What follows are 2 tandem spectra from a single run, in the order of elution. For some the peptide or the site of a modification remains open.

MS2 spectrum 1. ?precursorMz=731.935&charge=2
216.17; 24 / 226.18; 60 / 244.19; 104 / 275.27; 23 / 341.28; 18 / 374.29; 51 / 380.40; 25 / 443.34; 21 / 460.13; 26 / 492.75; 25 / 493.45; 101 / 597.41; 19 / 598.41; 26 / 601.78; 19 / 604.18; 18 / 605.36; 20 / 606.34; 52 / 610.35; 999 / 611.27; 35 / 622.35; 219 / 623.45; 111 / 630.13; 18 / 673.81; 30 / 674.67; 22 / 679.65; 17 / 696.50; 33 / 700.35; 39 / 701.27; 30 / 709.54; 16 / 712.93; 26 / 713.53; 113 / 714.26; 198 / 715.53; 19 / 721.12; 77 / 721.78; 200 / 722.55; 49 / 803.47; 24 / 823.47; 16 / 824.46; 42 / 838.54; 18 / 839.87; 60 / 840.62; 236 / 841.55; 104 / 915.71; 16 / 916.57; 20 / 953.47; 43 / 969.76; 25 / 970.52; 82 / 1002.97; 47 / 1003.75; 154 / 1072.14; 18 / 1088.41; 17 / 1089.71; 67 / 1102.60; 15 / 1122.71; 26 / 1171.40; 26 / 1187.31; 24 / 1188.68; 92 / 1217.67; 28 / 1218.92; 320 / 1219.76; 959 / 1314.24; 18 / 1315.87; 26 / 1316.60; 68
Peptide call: unknown
Neutral mass: 1461.855 Da

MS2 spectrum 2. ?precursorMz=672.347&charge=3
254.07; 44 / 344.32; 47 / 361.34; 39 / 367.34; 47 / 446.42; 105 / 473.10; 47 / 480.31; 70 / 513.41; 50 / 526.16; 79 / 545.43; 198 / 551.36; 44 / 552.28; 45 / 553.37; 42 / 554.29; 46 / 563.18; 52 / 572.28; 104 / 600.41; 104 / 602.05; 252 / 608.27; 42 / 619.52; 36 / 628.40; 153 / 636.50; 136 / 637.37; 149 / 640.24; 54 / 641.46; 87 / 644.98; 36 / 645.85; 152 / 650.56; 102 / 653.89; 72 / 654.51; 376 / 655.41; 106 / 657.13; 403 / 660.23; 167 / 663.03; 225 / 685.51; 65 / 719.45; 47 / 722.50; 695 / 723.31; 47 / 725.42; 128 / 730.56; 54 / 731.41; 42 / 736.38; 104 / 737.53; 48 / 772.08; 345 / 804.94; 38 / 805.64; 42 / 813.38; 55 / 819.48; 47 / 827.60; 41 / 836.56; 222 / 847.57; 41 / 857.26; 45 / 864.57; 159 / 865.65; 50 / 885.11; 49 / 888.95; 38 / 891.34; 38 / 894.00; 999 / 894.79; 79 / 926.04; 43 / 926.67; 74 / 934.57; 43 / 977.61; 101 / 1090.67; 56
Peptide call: DLDEVLQIHQVFMNVSK
Posterior probability: 99%
Organism: Saccharomyces cerevisiae; Neutral mass: 2014.019 Da
What each peak is:
* 344.32 = b3
* 473.10 = b4
* 545.43 = y9++
* 554.29 = b5-H2O
* 572.28 = b5
* 602.05 = y10++
* 645.85 = b11++
* 685.51 = b6
* 719.45 = b12++
* 722.50 = y12++
* 725.42 = y6
* 772.08 = y13++
* 813.38 = b7
* 836.56 = y14++
* 894.00 = y15++

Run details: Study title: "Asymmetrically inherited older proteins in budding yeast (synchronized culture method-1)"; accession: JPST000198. Organism of origin: Saccharomyces cerevisiae. The study looks for older proteins that are asymmetrically kept by budding yeast mother cells during division. Cells were synchronized in G1 with alpha-factor mating pheromone, then grown through one cycle while newly made proteins were labelled with a stable isotope amino acid. Mother and daughter cells were then separated and analysed in three datasets, each split into fractions. Sample details: material: mother cells; treatment: alpha-factor synchronization; time: one cell cycle after G1 release; fraction: fraction 4. The sample was digested using trypsin. Spectrometer: LTQ Orbitrap. Expect fragment mass errors of up to 0.5 m/z.